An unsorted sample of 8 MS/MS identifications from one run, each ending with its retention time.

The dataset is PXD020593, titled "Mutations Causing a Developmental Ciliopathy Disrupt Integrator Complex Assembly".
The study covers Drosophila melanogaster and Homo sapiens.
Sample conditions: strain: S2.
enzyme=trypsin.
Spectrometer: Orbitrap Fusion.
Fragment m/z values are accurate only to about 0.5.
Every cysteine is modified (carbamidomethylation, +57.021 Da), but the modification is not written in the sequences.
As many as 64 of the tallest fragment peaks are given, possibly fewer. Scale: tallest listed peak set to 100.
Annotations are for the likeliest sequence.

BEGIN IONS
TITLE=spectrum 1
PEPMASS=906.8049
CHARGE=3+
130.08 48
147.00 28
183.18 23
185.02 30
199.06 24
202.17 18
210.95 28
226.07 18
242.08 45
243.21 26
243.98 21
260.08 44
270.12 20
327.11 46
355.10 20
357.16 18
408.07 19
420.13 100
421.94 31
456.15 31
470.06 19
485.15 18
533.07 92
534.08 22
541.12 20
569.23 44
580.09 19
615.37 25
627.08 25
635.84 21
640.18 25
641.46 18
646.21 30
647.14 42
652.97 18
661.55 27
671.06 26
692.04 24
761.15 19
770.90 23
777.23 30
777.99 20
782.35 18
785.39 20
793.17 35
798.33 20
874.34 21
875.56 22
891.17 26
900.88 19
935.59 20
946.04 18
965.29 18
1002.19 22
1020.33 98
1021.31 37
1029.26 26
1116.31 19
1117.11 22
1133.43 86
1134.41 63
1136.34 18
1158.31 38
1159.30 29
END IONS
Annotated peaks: 147.00: y_1 +K; 260.08: y_2 +I; 420.13: y_3 +C; 533.07: y_4 +I; 646.21: y_5 +I; 777.23: y_6 +M; 1020.33: y_8 +NE; 1133.43: y_9 +I; 185.02: b_2 +IA; 355.10: b_4 +GI; 470.06: b_5 +D; 569.23: b_6 +V; 640.18: b_7 +A; 1158.31: b_12; 793.17: b_16^2; 327.11: a_4; 242.08: b_3 or y_2-H2O; 900.88: prec-H2O^3; 534.08: y_4 iso1; 1021.31: y_8 iso1; 1134.41: y_9 iso1; 1159.30: b_12 iso1
Sequence: IAGIDVATNSTDISNIINEMIICIK (almost certain, 99%)
RT: 42.2 min

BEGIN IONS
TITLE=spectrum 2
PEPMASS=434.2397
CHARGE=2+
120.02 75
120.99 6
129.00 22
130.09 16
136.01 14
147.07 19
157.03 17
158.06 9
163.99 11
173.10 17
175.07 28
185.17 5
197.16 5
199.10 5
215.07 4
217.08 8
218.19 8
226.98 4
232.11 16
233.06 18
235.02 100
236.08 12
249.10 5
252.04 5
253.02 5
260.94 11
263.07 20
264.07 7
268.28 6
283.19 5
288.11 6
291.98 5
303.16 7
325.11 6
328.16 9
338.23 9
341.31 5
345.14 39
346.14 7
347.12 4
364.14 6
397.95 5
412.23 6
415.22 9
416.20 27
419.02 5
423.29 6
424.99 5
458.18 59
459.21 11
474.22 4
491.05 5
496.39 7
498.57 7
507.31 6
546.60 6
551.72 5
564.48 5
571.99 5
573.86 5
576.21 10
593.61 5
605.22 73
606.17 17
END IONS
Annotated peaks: 175.07: y_1 +R; 232.11: y_2 +G; 345.14: y_3 +L; 458.18: y_4 +L; 605.22: y_5 +F; 263.07: b_2 +DF; 157.03: y_1-H2O; 215.07: y_2-NH3; 328.16: y_3-NH3; 235.02: a_2; 120.02: imm. F; 459.21: y_4 iso1; 606.17: y_5 iso1
Sequence: DFFLLGR (almost certain, 98%)
RT: 29.8 min

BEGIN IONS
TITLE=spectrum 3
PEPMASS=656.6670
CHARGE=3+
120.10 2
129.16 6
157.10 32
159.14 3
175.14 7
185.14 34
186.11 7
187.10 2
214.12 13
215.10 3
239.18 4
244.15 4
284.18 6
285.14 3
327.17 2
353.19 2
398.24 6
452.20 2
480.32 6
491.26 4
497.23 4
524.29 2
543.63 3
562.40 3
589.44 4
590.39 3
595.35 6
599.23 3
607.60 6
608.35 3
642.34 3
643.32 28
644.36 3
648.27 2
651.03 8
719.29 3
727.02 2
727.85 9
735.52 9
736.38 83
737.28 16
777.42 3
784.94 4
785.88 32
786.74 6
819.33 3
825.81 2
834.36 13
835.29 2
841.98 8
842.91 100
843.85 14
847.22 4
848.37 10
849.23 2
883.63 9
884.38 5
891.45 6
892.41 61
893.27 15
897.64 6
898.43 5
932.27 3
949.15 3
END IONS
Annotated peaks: 175.14: y_1 +R; 491.26: y_3 +CR; 643.32: y_10^2; 736.38: y_11^2 +W; 785.88: y_12^2 +V; 842.91: y_13^2 +N; 892.41: y_14^2 +V; 949.15: y_15^2 +L; 185.14: b_2 +AL; 284.18: b_3 +V; 398.24: b_4 +N; 497.23: b_5 +V; 897.64: b_15^2; 883.63: y_14-H2O^2; 480.32: b_5-NH3; 157.10: a_2 or y_1-H2O; 834.36: y_13-NH3^2 or y_13-H2O^2; 159.14: imm. W
Sequence: ALVNVWAQHLSEECRR (almost certain, 99%)
RT: 19.3 min

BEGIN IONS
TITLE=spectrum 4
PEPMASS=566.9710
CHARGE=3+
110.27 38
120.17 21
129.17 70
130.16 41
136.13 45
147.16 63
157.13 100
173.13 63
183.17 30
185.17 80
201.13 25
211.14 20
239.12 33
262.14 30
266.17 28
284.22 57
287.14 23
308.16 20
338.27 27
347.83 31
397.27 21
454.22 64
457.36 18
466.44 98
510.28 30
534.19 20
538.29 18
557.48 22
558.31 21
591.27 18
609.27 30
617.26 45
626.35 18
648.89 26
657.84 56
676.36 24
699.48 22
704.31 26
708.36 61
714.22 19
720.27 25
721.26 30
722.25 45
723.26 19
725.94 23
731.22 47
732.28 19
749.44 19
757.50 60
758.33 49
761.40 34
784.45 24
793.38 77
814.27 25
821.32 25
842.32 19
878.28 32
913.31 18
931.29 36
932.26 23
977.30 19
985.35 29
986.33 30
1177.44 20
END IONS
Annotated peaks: 147.16: y_1 +K; 397.27: y_3 +LH; 454.22: y_4 +G; 617.26: y_5 +Y; 731.22: y_6 +N; 878.28: y_7 +M[+15.9949]; 977.30: y_8 +V; 1177.44: y_10 +SL; 657.84: y_11^2 +H; 793.38: y_14^2 +AVT; 185.17: b_2 +LA; 609.27: b_6; 722.25: b_7 +L; 821.32: b_8 +V; 714.22: y_6-NH3; 648.89: y_11-H2O^2; 784.45: y_14-H2O^2; 591.27: b_6-H2O; 704.31: b_7-H2O; 157.13: a_2; 266.17: b_3-H2O or y_2-H2O; 284.22: y_2 or b_3; 699.48: b_13-H2O^2 or y_12-H2O^2; 708.36: y_12^2 or b_13^2; 110.27: imm. H; 136.13: imm. Y; 723.26: b_7 iso1; 732.28: y_6 iso1
Sequence: LAVTHSLVM[+15.9949]NYGLHK (almost certain, 99%)
RT: 16.5 min

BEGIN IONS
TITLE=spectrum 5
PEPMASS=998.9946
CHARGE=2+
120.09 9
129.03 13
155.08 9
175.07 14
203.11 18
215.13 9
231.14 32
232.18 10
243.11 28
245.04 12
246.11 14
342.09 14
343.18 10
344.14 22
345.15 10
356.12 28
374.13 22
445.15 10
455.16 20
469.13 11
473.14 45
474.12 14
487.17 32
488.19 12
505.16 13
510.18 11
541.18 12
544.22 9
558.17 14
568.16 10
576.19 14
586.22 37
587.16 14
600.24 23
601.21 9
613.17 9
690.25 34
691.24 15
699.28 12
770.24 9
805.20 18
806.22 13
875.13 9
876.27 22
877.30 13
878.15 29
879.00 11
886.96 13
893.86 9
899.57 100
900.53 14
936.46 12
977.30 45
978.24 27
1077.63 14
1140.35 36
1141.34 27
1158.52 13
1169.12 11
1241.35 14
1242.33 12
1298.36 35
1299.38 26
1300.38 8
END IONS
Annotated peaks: 175.07: y_1 +R; 246.11: y_2 +A; 345.15: y_3 +V; 505.16: y_4 +C; 576.19: y_5 +A; 690.25: y_6 +N; 805.20: y_7 +D; 876.27: y_8 +A; 977.30: y_9 +T; 1140.35: y_10 +Y; 1241.35: y_11 +T; 1298.36: y_12 +G; 231.14: b_2 +VM; 344.14: b_3 +I; 473.14: b_4 +E; 586.22: b_5 +L; 699.28: b_6 +L; 487.17: y_4-H2O; 455.16: b_4-H2O; 568.16: b_5-H2O; 203.11: a_2; 445.15: a_4; 558.17: y_5-H2O or a_5; 474.12: b_4 iso1; 488.19: y_4-H2O iso1; 587.16: b_5 iso1; 691.24: y_6 iso1; 877.30: y_8 iso1; 978.24: y_9 iso1; 1141.34: y_10 iso1; 1242.33: y_11 iso1; 1299.38: y_12 iso1
Sequence: VMIELLGTYTADNACVAR (almost certain, 99%)
RT: 29.1 min

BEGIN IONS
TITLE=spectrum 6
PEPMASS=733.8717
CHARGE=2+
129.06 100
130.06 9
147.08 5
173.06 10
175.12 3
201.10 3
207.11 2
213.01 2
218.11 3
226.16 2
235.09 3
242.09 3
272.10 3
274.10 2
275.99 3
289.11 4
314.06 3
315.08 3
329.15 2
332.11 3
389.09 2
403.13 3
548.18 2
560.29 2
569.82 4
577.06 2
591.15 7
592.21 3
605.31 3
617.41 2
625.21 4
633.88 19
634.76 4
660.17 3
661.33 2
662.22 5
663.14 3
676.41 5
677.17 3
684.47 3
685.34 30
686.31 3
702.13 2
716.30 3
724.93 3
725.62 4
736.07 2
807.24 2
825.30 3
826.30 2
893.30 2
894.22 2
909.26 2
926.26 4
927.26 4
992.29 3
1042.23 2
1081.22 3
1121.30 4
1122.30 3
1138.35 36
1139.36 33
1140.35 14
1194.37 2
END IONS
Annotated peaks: 147.08: y_1 +K; 218.11: y_2 +A; 332.11: y_3 +N; 403.13: y_4 +A; 591.15: y_6 +GM; 662.22: y_7 +A; 825.30: y_8 +Y; 926.26: y_9 +T; 1138.35: y_11 +PD; 633.88: y_12^2 +K; 329.15: b_3 +SLK; 129.06: y_1-H2O; 314.06: y_3-H2O; 315.08: y_3-NH3; 909.26: y_9-NH3; 1121.30: y_11-NH3; 173.06: a_2; 592.21: y_6 iso1; 1122.30: y_11-NH3 iso1
Sequence: SLKPDTYAGMANAK (almost certain, 99%)
RT: 13.7 min

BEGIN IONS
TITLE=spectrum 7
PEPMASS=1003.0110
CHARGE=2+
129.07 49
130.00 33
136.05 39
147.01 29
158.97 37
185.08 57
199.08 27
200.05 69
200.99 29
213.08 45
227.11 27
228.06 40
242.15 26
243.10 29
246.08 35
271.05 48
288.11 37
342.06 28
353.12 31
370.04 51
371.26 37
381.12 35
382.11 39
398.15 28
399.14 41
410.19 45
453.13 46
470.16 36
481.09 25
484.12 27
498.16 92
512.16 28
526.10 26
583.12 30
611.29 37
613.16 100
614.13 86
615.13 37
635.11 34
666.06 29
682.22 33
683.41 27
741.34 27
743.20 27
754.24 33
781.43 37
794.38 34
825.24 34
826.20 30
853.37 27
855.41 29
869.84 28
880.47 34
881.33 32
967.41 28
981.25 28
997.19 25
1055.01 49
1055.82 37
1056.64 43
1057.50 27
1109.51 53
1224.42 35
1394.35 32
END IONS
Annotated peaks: 246.08: y_2 +AR; 1109.51: y_9; 1224.42: y_10 +D; 754.24: y_13^2 +IAV; 967.41: y_18^2; 129.07: b_2 +AG; 200.05: b_3 +A; 271.05: b_4 +A; 399.14: b_5 +Q; 498.16: b_6 +V; 611.29: b_7 +I; 682.22: b_8 +A; 781.43: b_9 +V; 228.06: y_2-H2O; 381.12: b_5-H2O; 382.11: b_5-NH3; 481.09: b_6-NH3; 243.10: a_4
Sequence: AGAAQVIAVDCSNIIEFAR (almost certain, 99%)
RT: 29.3 min

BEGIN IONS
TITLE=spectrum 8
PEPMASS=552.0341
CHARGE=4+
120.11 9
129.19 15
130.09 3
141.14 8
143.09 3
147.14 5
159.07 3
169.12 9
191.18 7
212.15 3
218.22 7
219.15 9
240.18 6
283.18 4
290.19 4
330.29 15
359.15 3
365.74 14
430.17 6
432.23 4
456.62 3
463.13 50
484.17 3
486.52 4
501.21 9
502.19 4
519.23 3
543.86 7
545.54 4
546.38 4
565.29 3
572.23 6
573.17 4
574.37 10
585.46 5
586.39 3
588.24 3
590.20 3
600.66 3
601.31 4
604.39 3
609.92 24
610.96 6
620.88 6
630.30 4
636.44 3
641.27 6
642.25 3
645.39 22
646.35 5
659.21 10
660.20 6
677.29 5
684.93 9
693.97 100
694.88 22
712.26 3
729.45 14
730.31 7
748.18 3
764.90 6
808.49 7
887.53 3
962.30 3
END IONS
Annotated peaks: 147.14: y_1 +K; 218.22: y_2 +A; 604.39: y_5 +KEE; 574.37: y_11^2; 609.92: y_12^2 +A; 645.39: y_13^2 +A; 693.97: y_14^2 +P; 463.13: y_14^3; 729.45: y_15^2 +A; 764.90: y_16^2 +A; 808.49: y_17^2 +S; 887.53: y_19^2 +SA; 219.15: b_2 +FA; 290.19: b_3 +A; 432.23: b_5 +AA; 519.23: b_6 +S; 590.20: b_7 +A; 677.29: b_8 +S; 129.19: y_1-H2O; 684.93: y_14-H2O^2; 501.21: b_6-H2O; 659.21: b_8-H2O; 191.18: a_2; 330.29: y_3-NH3 or b_8-H2O^2; 120.11: imm. F
Sequence: FAAAASASAAPAAGGATEKKEEAK (almost certain, 99%)
RT: 10.9 min